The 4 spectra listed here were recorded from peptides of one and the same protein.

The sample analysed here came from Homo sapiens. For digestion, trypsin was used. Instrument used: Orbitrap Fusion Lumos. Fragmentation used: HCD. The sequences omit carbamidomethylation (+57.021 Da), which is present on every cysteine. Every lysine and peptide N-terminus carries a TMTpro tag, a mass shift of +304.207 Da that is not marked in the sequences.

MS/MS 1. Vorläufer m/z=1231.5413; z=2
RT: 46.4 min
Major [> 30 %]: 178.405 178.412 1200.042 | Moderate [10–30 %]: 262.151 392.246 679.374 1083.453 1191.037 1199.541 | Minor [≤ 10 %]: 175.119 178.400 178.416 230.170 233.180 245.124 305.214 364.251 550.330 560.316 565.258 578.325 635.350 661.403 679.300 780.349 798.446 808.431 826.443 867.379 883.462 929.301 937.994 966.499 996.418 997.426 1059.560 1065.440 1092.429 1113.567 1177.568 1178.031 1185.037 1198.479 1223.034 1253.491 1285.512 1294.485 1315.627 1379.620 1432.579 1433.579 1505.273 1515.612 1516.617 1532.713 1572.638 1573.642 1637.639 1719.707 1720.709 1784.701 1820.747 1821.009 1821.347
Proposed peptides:
1. SWTFGM(+15.99)FSDSESTGGSSESR (prob. 0.99)
Identified fragments: y(1) (175.119), y(2) (262.151), y(5) (565.258), y(7) (679.300), y(8) (780.349), y(9) (867.379), y(10) (996.418), y(11) (1083.453), y(12) (1198.479), y(13) (1285.512), y(14) (1432.579), b(1) (392.246), b(2) (578.325), b(3) (679.374), b(4) (826.443), b(5) (883.462), b(7) (1177.568), b(9) (1379.620), y(2)-NH3 (245.124), y(11)-H2O (1065.440), y(15)-CH4SO (1515.612), y(16)-CH4SO (1572.638), y(17)-CH4SO (1719.707), y(18)-CH4SO (1820.747), b(2)-H2O (560.316), b(4)-H2O (808.431), b(6)-CH4SO (966.499), b(7)-CH4SO (1113.567), b(9)-CH4SO (1315.627), a(1) (364.251), a(2) (550.330), a(4) (798.446), precursor-CH4SO(2+) (1199.541), precursor-NH3(2+) (1223.034), whole tag (305.214), y(10) iso1 (997.426), y(14) iso1 (1433.579), y(15)-CH4SO iso1 (1516.617), y(16)-CH4SO iso1 (1573.642), y(17)-CH4SO iso1 (1720.709)

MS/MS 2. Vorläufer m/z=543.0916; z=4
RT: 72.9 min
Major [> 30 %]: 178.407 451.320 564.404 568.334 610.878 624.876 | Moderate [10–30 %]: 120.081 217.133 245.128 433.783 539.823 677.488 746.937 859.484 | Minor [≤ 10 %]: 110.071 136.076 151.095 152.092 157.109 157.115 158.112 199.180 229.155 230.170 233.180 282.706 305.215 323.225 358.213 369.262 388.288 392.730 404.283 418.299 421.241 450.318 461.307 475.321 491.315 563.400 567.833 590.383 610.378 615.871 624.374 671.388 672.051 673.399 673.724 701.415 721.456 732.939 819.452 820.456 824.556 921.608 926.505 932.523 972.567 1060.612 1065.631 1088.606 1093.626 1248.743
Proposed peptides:
1. KEPDGIPFILK (prob. 0.99)
Identified fragments: y(1) (451.320), y(2) (564.404), y(2)(2+) (282.706), y(3) (677.488), y(4) (824.556), y(5) (921.608), y(5)(2+) (461.307), b(1)(2+) (369.262), b(2)(2+) (433.783), b(4)(2+) (539.823), b(5)(2+) (568.334), b(6) (1248.743), b(6)(2+) (624.876), b(7)(2+) (673.399), b(8)(2+) (746.937), b(6)-H2O(2+) (615.871), internal-PF-CO (217.133), internal-PF (245.128), internal-IPF (358.213), immonium F (120.081), whole tag (305.215)

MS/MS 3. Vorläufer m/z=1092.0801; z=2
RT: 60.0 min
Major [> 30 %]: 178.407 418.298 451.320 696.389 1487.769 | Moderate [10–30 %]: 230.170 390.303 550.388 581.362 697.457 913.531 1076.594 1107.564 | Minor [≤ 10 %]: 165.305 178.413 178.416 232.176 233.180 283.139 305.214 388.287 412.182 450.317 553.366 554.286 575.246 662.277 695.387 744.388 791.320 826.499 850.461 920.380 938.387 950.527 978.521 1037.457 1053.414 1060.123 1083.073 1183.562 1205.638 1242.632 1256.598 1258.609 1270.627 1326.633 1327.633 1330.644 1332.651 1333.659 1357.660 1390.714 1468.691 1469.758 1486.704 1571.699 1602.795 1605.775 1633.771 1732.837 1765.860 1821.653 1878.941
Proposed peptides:
1. LYDPGQEYSEFVK (prob. 0.99)
Identified fragments: y(1) (451.320), y(2) (550.388), y(3) (697.457), y(4) (826.499), y(5) (913.531), y(6) (1076.594), y(7) (1205.638), y(9) (1390.714), y(10) (1487.769), y(10)(2+) (744.388), y(11) (1602.795), y(12) (1765.860), b(1) (418.298), b(2) (581.362), b(3) (696.389), b(5) (850.461), b(6) (978.521), b(7) (1107.564), b(8) (1270.627), b(9) (1357.660), b(10) (1486.704), b(11) (1633.771), b(12) (1732.837), y(10)-H2O (1469.758), b(10)-H2O (1468.691), a(1) (390.303), a(2) (553.366), a(6) (950.527), a(8) (1242.632), a(11) (1605.775), precursor-H2O(2+) (1083.073), internal-PGQ (283.139), internal-PGQE (412.182), internal-PGQEY (575.246), internal-PGQEYS (662.277), whole tag (305.214)

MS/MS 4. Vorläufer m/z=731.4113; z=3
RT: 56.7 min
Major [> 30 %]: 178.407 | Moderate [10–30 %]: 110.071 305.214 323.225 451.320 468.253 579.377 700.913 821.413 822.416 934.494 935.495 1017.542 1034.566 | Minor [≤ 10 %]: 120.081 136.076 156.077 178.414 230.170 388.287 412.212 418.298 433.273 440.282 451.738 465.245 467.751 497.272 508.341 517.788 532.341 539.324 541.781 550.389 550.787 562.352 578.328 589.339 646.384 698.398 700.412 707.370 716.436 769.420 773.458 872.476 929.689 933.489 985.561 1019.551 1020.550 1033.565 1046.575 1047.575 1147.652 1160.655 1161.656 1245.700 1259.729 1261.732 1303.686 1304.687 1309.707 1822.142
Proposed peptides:
1. CLENLVIICGHQK (prob. 0.99)
Identified fragments: y(1) (451.320), y(2) (579.377), y(3) (716.436), y(4) (773.458), y(5) (933.489), y(6) (1046.575), b(1) (465.245), b(2) (578.328), b(3) (707.370), b(4) (821.413), b(5) (934.494), b(6) (1033.565), b(8) (1259.729), y(2)-NH3 (562.352), immonium H (110.071), whole tag (305.214)

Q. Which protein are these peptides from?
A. Rho GTPase-activating protein 29 (ARHGAP29, Q52LW3).

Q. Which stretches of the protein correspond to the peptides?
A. LYDPGQEYSEFVK (456-468), SWTFGMFSDSESTGGSSESR (532-551), CLENLVIICGHQK (649-661), KEPDGIPFILK (679-689).

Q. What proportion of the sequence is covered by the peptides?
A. The peptides include 57 of the 1261 residues of the protein (5%).